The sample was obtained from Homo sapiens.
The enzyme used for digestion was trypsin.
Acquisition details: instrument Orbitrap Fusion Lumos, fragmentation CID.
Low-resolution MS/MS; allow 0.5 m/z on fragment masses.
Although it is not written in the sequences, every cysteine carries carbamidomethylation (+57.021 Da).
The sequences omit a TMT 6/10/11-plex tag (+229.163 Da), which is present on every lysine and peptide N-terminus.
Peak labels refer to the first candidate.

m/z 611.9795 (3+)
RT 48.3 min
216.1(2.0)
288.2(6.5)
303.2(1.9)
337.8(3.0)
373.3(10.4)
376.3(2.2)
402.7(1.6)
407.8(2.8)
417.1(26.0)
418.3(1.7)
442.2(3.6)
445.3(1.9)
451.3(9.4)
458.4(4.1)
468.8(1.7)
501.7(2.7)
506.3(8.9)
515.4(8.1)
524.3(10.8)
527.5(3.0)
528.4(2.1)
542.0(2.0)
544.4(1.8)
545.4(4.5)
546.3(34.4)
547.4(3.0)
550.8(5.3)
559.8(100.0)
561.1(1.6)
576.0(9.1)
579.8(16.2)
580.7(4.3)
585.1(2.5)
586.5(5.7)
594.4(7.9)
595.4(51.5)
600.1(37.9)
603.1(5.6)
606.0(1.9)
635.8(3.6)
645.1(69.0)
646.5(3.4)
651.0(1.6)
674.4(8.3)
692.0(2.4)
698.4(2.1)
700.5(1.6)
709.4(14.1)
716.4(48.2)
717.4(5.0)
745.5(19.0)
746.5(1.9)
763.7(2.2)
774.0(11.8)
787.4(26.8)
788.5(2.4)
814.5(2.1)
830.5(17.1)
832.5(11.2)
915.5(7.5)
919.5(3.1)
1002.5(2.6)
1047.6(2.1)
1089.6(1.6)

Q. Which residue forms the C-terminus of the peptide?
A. Arginine (R)

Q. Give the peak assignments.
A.
| m/z | ion |
|---|---|
| 288.2 | y(2) |
| 546.3 | y(4) |
| 716.4 | y(6) |
| 787.4 | y(7) |
| 915.5 | y(8) |
| 458.4 | y(8)^2 |
| 1002.5 | y(9) |
| 501.7 | y(9)^2 |
| 1089.6 | y(10) |
| 545.4 | y(10)^2 |
| 506.3 | b(2) |
| 674.4 | b(4) |
| 745.5 | b(5) |
| 373.3 | b(5)^2 |
| 832.5 | b(6) |
| 919.5 | b(7) |
| 1047.6 | b(8) |
| 524.3 | b(8)^2 |
| 559.8 | b(9)^2 |
| 595.4 | b(10)^2 |
| 645.1 | b(11)^2 |
| 709.4 | b(12)^2 |
| 774.0 | b(13)^2 |
| 830.5 | b(14)^2 |
| 698.4 | y(6)-H2O |
| 814.5 | b(6)-H2O |
| 451.3 | b(7)-H2O^2 |
| 515.4 | b(8)-H2O^2 |
| 550.8 | b(9)-H2O^2 |
| 635.8 | b(11)-H2O^2 |
| 547.4 | y(4) iso1 |
| 746.5 | b(5) iso1 |
| 788.5 | y(7) iso1 |

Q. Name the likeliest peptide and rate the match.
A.
#1 M(ox)EPAASSQAAVEELR 0.99

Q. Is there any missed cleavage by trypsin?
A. There are none.

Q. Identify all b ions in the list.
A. b2, b4, b5, b6, b7, b8, b9, b10, b11, b12, b13 and b14.

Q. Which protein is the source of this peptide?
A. SH3 domain-containing kinase-binding protein 1 (SH3KBP1, Q96B97), residues 599 to 613.